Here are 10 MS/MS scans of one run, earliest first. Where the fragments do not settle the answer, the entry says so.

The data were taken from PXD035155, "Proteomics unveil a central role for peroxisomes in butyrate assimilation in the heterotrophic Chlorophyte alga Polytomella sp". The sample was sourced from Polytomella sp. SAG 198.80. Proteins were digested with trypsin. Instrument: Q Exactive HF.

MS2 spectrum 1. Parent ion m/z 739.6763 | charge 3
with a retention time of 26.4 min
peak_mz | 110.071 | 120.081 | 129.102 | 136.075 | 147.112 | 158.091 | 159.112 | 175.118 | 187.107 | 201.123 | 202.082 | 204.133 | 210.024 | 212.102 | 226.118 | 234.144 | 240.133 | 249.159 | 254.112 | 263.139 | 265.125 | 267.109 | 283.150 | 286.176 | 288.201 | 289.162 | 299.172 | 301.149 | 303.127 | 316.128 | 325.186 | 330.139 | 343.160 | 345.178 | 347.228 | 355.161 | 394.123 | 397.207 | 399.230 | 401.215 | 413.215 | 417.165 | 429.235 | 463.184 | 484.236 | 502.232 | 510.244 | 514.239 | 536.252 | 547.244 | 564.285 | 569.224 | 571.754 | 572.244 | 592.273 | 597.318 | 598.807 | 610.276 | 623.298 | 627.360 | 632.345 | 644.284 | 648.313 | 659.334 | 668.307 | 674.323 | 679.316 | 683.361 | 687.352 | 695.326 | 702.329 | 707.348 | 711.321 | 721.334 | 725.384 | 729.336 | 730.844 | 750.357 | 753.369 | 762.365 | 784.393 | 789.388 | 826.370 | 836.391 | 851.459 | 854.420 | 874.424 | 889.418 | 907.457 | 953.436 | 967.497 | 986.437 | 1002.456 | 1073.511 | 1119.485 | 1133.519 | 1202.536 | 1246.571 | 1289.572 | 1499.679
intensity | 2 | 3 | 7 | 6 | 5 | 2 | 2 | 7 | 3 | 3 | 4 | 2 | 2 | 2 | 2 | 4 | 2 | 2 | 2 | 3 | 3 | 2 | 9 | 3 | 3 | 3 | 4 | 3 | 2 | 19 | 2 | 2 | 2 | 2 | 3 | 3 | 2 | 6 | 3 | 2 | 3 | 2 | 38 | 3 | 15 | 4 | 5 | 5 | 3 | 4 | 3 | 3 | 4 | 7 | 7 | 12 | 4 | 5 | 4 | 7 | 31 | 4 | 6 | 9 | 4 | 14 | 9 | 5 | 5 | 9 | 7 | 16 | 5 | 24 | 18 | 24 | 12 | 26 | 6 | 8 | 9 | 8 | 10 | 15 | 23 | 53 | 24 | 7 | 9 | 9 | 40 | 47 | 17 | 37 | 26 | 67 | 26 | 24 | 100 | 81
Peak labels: y1 +R = 175.118; y2 +I = 288.201; y5 +THT = 627.360; y8 +EMD = 1002.456; y10 +EA = 1202.536; y11 +S = 1289.572; y13^2 +PL = 750.357; b2 +NS = 202.082; b3 +V = 301.149; y1-NH3 = 158.091; internal SSGA = 303.127; internal NPL = 325.186; internal SGAN = 330.139; imm H = 110.071
Hits:
  NSVSSGANPLSEAEMDTHTIR with an M+1 precursor (possible, 55%)
  NSVSSGAN(+0.98)PLSEAEMDTHTIR (possible, 45%)

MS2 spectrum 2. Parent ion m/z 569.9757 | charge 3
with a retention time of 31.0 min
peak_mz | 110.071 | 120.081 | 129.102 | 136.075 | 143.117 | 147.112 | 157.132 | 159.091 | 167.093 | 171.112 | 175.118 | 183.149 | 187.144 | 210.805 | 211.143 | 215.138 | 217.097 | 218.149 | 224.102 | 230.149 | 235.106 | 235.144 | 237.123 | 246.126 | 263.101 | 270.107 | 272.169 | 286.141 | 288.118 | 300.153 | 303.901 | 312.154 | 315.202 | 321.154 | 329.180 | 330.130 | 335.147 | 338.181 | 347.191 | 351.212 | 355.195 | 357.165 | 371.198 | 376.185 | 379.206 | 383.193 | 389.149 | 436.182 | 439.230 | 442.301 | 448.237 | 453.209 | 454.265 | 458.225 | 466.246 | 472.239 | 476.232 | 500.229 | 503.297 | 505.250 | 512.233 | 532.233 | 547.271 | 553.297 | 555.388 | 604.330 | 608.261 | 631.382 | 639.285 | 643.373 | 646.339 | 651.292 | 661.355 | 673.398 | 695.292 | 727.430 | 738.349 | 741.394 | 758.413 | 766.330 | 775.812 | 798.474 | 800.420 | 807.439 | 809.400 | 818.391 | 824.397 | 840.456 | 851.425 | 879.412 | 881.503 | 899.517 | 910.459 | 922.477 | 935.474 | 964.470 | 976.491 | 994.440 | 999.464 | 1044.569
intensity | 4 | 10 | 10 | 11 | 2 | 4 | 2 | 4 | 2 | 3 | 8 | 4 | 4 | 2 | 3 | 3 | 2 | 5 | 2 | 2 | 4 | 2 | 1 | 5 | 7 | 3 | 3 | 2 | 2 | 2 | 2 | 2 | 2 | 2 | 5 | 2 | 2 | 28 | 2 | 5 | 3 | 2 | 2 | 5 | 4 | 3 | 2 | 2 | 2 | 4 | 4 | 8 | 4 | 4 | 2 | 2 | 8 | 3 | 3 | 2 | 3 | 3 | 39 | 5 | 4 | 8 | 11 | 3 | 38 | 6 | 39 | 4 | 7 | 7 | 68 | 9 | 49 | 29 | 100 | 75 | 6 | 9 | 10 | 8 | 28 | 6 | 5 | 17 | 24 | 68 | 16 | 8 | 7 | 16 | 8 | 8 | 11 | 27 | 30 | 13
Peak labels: y1 +K = 147.112; y2 +A = 218.149; y3 +E = 347.191; y4 +E = 476.232; y5 +A = 547.271; y6 +V = 646.339; y7 +Y = 809.400; y8 +T = 910.459; b4 = 442.301; b5 +L = 555.388; b7 +GD = 727.430; b8 +A = 798.474; b9 +T = 899.517; y1-H2O = 129.102; y3-H2O = 329.180; y4-H2O = 458.225; b2-NH3 = 211.143; b9-H2O = 881.503; b10-H2O = 1044.569; internal DAT-H2O = 270.107; internal LGD = 286.141; internal DAT = 288.118; internal VAE = 300.153; internal AEE = 330.130; imm Y = 136.075
Hits:
  KVTLLGDATYVAEEAK (confident, 99%)

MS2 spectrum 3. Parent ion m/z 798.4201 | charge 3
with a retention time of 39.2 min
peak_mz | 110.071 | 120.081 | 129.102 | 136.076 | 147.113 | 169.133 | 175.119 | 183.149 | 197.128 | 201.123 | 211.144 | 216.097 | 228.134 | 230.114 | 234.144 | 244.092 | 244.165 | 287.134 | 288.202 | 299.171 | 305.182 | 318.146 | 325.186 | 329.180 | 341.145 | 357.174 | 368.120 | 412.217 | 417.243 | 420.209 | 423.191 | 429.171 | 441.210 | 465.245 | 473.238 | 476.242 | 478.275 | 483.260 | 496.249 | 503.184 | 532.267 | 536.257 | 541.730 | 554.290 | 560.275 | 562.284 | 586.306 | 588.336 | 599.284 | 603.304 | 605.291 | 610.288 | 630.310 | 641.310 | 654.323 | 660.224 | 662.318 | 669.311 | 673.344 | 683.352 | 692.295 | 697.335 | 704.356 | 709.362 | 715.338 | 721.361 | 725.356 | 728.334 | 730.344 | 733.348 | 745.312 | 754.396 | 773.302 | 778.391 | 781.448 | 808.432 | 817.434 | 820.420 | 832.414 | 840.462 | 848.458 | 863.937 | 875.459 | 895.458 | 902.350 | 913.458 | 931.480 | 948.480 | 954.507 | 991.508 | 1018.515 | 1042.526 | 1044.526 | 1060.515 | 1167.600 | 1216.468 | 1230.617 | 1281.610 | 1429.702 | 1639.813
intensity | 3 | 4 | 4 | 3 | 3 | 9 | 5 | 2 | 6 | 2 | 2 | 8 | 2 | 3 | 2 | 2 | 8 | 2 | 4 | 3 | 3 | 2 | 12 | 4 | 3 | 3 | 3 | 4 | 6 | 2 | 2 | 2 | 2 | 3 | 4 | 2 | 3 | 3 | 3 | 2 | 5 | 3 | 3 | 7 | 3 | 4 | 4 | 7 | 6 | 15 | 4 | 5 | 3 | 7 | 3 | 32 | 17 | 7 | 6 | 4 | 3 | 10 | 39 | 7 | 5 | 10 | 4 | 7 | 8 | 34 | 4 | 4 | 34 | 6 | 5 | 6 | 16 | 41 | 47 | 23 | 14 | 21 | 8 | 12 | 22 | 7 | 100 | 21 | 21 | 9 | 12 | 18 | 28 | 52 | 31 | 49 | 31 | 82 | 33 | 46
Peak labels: y1 +K = 147.113; y2 +S = 234.144; y3 +A = 305.182; y4 +D = 420.209; y6 +GQ = 605.291; y7 +G = 662.318; y8 +A = 733.348; y9 +V = 832.414; y10 +V = 931.480; y12 +HV = 1167.600; y14 +FD = 1429.702; y16 +PI = 1639.813; y16^2 = 820.420; y17^2 +S = 863.937; y20^2 +AAL = 991.508; b2 +PV = 197.128; b3 +Q = 325.186; b4 +S = 412.217; b5 +A = 483.260; b6 +A = 554.290; b8 +LS = 754.396; y1-H2O = 129.102; y8-H2O = 715.338; y10-H2O = 913.458; b5-H2O = 465.245; b13-H2O^2 = 673.344; a2 = 169.133; internal VAG = 228.134; internal SAA = 230.114; internal QSA = 287.134; internal PIFD = 473.238; internal PIFDHV = 709.362; imm H = 110.071; imm F = 120.081
Hits:
  PVQSAALSPIFDHVVVAGGQDASK (confident, 98%)

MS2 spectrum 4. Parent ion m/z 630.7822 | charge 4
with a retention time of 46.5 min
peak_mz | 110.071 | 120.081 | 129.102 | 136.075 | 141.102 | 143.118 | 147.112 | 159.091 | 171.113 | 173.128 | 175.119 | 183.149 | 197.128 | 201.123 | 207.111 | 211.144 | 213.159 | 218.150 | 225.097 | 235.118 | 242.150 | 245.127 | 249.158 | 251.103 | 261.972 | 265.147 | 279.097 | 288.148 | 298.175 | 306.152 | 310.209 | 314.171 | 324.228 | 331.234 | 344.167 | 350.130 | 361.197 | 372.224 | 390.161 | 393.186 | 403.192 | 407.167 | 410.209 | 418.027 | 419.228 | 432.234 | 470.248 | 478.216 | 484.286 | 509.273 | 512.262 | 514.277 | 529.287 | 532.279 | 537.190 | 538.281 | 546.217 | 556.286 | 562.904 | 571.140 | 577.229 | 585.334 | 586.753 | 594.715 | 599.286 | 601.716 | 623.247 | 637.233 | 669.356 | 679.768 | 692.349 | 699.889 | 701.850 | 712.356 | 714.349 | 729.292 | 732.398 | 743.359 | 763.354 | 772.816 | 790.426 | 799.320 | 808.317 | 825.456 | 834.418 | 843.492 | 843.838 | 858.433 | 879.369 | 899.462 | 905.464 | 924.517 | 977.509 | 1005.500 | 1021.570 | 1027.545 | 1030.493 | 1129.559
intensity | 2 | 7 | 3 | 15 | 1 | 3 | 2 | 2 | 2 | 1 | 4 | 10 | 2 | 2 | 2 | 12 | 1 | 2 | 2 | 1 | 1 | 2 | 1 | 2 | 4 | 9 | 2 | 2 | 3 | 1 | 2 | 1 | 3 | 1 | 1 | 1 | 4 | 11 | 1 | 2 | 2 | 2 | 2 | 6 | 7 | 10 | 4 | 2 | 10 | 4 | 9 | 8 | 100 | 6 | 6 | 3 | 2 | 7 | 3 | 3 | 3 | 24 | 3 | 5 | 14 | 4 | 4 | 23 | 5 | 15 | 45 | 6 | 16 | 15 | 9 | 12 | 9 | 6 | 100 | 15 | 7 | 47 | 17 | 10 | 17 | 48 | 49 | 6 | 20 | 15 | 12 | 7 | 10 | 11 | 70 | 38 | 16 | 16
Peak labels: y1 +R = 175.119; y2 +W = 361.197; y3 +A = 432.234; y4 +P = 529.287; y4^2 = 265.147; y5 +Y = 692.349; y7 +AA = 834.418; y8 +A = 905.464; y10^2 +SA = 532.279; b3 +APH = 306.152; b4 +S = 393.186; b10^2 = 537.190; b11^2 +E = 601.716; b12^2 +A = 637.233; b14^2 +IA = 729.292; b15^2 +S = 772.816; b16^2 +A = 808.317; b17^2 +A = 843.838; b18^2 +A = 879.369; y2-NH3 = 344.167; y4-NH3 = 512.262; b3-H2O = 288.148; b16-H2O^2 = 799.320; a2 = 141.102; internal HS = 225.097; internal PH = 235.118; internal EAI = 314.171; imm H = 110.071; imm Y = 136.075; imm W = 159.091
Hits:
  APHSPDSEVDEAIASAAAAYPAWR, carrying a calcium ion in place of two protons (+37.947 Da) at an undetermined site (probable, 90%)

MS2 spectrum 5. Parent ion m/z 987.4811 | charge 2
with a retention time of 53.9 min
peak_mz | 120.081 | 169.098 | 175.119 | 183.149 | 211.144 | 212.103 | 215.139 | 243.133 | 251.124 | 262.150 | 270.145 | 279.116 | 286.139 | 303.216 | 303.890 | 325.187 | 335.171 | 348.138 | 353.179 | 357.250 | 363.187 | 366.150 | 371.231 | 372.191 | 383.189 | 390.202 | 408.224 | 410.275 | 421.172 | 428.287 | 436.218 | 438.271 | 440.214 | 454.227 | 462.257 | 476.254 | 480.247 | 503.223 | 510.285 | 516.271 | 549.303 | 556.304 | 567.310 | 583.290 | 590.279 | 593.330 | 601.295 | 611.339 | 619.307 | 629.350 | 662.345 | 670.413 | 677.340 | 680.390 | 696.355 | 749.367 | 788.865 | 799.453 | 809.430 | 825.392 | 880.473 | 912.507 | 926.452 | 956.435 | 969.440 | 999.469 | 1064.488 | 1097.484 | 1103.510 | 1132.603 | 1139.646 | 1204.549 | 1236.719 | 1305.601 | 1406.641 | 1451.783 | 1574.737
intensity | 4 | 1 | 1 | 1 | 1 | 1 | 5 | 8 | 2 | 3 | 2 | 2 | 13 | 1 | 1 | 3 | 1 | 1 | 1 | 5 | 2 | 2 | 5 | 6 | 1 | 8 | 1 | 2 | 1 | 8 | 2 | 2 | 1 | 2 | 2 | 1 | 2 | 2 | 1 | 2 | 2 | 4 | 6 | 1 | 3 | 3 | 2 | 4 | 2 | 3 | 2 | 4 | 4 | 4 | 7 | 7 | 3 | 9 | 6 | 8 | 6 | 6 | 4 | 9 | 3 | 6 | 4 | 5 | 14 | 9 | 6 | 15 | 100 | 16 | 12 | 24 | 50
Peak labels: y3 +SEK = 363.187; y4 +V = 462.257; y6 +SF = 696.355; y7 +E = 825.392; y8 +M = 956.435; y9 +F = 1103.510; y10 +T = 1204.549; y11 +T = 1305.601; y12 +T = 1406.641; y14 +PA = 1574.737; b3 +LGD = 286.139; b6 +IPA = 567.310; b6-H2O = 549.303; internal PAT = 270.145; internal GDIP = 383.189; internal PATTTF = 619.307; imm F = 120.081
Hits:
  LGDIPATTTFMESFVSEK with an M+1 precursor (confident, 99%)

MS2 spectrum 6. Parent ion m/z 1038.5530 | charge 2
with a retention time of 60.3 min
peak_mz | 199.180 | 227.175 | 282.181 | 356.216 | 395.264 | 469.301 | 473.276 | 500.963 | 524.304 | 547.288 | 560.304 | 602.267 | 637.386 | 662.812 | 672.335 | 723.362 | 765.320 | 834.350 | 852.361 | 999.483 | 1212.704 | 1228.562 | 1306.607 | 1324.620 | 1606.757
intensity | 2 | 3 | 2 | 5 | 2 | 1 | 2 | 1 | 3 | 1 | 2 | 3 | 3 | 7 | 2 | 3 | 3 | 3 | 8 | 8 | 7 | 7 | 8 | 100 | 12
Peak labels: y4 = 473.276; y5 +S = 560.304; y6 +Y = 723.362; y8 +FE = 999.483; y11 +PPM = 1324.620; y11^2 = 662.812; b2 +LI = 227.175; b3 +E = 356.216; b4 +L = 469.301; b6 +PA = 637.386; y11-H2O = 1306.607; a2 = 199.180; internal LPA = 282.181; internal LPAL = 395.264; internal PPMFE = 602.267
Hits:
  LIELPALPPMFEYSPTQK with an M+2 precursor (confident, 99%)

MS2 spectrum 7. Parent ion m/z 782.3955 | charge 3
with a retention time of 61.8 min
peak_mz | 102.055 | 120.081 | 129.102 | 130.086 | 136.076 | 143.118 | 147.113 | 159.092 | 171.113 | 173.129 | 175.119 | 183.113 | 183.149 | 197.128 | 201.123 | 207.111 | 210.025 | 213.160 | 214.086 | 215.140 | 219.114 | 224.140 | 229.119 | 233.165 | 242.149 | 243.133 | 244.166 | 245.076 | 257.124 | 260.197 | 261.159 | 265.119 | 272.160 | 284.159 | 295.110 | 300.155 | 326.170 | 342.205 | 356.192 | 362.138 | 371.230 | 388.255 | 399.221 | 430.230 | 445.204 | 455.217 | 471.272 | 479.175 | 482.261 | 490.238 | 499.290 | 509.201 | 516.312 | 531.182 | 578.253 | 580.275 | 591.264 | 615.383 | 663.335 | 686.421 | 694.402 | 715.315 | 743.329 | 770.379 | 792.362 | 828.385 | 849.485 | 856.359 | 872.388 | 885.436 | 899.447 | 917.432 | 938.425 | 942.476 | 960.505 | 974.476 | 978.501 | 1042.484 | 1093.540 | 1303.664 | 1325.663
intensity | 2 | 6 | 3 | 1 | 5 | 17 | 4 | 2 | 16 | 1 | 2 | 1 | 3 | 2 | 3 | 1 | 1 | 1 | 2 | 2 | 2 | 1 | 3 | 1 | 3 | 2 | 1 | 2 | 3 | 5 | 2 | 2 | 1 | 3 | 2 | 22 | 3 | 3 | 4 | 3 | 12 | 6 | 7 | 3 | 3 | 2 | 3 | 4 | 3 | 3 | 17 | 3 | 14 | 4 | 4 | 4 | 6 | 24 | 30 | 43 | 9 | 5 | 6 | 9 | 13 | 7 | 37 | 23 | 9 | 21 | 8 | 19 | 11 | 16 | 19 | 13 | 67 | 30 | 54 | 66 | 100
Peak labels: y1 +K = 147.113; y2 +L = 260.197; y3 +Q = 388.255; y4 +Q = 516.312; y5 +V = 615.383; y6 +A = 686.421; y7 +Y = 849.485; y9 +DE = 1093.540; y11 +PI = 1303.664; y13^2 +VD(+21.98) = 770.379; y15^2 +FM(+15.99) = 917.432; b2 +GL = 171.113; b3 +E = 300.155; b4 +V = 399.221; b9 = 1042.484; y1-H2O = 129.102; y1-NH3 = 130.086; y3-NH3 = 371.230; y4-NH3 = 499.290; y8-H2O = 960.505; y15-CH4SO^2 = 885.436; a2 = 143.118; a3 = 272.160; internal EV-CO = 201.123; internal VL = 213.160; internal LE-CO = 215.140; internal EV = 229.119; internal LF-CO = 233.165; internal QL = 242.149; internal LE = 243.133; internal DE = 245.076; internal QQ = 257.124; internal LF = 261.159; internal FM(+15.99) = 295.110; internal PID = 326.170; internal VQQ = 356.192; internal DEYA = 479.175; imm E = 102.055; imm F = 120.081; imm Y = 136.076
Hits:
  GLEVLFM(+15.99)VDPIDEYAVQQLK, carrying a sodium ion in place of a proton (+21.982 Da) at an undetermined site (probable, 90%)

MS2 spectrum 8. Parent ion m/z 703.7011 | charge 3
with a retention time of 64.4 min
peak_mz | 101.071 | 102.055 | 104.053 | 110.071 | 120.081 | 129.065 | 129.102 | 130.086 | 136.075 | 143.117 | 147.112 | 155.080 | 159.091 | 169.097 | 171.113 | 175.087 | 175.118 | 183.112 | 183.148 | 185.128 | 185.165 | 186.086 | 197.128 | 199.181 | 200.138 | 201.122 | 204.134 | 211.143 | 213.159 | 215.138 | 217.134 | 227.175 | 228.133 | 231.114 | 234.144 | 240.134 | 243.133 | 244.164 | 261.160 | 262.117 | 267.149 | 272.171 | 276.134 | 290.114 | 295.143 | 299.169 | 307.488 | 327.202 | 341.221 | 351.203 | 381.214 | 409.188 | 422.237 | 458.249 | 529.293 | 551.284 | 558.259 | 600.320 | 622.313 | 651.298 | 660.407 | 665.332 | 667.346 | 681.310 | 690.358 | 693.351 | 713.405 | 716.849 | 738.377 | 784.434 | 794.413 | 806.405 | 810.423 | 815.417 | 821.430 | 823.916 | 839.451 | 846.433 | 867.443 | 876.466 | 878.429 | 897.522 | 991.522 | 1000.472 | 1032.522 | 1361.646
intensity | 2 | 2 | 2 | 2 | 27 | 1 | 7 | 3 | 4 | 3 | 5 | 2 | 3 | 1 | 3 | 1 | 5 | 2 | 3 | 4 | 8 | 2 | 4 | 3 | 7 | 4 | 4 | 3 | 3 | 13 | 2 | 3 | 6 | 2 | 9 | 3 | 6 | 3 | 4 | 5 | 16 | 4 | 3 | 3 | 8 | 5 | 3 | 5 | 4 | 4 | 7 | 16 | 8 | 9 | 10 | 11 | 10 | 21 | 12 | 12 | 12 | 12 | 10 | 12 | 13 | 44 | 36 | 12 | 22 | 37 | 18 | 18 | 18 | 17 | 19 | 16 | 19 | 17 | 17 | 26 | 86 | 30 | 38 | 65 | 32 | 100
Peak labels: y1 +K = 147.112; y2 +S = 234.144; y3 +F = 381.214; y7 = 810.423; y12 = 1361.646; y14^2 +IL = 794.413; b2 +FF = 295.143; b3 +N = 409.188; b8 = 1000.472; y1-H2O = 129.102; y1-NH3 = 130.086; b7-H2O = 867.443; a2 = 267.149; imm F = 120.081
Hits:
  FFNIILDDVSITNLTFSK, carrying a sodium ion in place of a proton (+21.982 Da) at an undetermined site (probable, 90%)

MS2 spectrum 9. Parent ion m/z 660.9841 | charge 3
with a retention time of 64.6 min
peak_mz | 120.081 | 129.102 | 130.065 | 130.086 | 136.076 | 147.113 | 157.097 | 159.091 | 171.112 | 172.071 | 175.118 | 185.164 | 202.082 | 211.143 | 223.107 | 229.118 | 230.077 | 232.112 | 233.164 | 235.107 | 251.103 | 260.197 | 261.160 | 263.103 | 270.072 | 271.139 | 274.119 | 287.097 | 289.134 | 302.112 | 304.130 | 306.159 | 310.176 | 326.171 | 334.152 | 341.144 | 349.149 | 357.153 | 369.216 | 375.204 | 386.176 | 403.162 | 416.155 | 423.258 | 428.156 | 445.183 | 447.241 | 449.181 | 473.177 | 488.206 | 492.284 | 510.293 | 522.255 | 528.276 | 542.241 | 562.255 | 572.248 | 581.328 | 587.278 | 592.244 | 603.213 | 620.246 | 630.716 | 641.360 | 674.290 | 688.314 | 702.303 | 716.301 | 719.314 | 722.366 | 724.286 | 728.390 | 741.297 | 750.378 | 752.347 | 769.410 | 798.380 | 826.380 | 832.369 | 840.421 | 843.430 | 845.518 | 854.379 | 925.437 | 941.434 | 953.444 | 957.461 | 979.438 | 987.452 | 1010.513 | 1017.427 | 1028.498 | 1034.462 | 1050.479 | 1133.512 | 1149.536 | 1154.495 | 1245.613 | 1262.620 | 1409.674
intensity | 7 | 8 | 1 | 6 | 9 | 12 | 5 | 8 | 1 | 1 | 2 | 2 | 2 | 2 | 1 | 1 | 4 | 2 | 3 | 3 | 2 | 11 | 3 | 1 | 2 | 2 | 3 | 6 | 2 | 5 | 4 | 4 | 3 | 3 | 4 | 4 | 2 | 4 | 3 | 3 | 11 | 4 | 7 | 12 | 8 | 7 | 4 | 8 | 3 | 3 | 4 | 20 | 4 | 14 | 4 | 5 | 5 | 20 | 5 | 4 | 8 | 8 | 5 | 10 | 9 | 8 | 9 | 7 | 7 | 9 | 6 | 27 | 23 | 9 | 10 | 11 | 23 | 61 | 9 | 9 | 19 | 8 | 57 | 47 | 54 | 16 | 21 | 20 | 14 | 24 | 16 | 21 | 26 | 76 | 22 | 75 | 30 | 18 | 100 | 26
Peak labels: -
Hits: not identified

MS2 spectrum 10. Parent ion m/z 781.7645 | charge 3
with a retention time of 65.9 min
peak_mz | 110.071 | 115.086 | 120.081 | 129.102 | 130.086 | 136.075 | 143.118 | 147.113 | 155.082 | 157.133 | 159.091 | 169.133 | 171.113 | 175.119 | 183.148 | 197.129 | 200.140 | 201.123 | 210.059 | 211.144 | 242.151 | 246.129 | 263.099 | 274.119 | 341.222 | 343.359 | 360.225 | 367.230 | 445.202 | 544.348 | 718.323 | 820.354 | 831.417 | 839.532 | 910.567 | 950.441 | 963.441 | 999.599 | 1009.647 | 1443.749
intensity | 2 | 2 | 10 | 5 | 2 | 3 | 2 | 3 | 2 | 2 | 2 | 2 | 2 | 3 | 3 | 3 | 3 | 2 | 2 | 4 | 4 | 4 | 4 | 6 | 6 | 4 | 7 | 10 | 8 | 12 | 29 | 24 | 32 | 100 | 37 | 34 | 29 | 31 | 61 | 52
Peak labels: y1 +K = 147.113; y4 +AAA = 360.225; y6 +AI = 544.348; y9 +PVV = 839.532; y10 +A = 910.567; y11 +V = 1009.647; b2 +VC(+71.04) = 274.119; b6 = 718.323; b7 +L = 831.417; y1-H2O = 129.102; y1-NH3 = 130.086; y2-H2O = 200.140; y2-NH3 = 201.123; a2 = 246.129; internal AV-CO = 143.118; internal PV-CO = 169.133; internal AV = 171.113; internal PV = 197.129; internal AAV = 242.151; imm F = 120.081
Hits:
  VC(+71.04)PM(+15.99)SLLFDAAVVAPVVAIAAAK (unlikely, 35%)